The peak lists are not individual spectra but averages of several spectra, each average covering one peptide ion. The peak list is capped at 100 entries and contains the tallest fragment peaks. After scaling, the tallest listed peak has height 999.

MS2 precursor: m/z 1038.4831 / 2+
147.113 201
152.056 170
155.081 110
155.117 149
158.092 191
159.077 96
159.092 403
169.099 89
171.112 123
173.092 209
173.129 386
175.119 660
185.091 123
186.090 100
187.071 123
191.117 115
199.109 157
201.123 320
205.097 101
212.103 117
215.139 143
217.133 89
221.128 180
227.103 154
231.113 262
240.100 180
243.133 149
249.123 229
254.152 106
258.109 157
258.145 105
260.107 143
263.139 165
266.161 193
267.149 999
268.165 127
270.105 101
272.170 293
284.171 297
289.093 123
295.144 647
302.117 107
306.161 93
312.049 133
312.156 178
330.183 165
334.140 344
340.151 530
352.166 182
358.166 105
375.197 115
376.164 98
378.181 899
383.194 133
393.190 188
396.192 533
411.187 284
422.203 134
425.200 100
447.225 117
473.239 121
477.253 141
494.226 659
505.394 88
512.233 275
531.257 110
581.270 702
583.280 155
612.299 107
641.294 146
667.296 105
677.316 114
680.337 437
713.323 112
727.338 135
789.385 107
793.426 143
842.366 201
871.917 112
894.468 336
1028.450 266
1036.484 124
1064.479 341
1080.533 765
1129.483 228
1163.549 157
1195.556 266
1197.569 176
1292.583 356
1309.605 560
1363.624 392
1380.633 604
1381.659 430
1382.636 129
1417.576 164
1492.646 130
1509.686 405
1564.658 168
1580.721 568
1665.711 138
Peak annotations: 158.092 y1-NH3; 175.119 y1; 306.161 y2; 376.164 y3-NH3; 393.190 y3; 581.270 y5; 680.337 y6; 793.426 y7; 894.468 y8; 1080.533 y10; 1195.556 y11; 1292.583 y12-NH3; 1309.605 y12; 1363.624 y13-NH3; 1380.633 y13; 1381.659 y13 isotope; 1492.646 y14-NH3; 1509.686 y14; 1580.721 y15
Leading candidate: FF[Deamidated]TVAEANDGETIVSTSMR (95%)
Modifications: deamidation on F2
Calculated mass: 2074.9517 Da
Cleavages seen: 13 of 18
Order taken from the database: F1-V4, G10-E11, S15-T16

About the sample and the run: Sample species: Escherichia coli. Peptide fragmentation: HCD.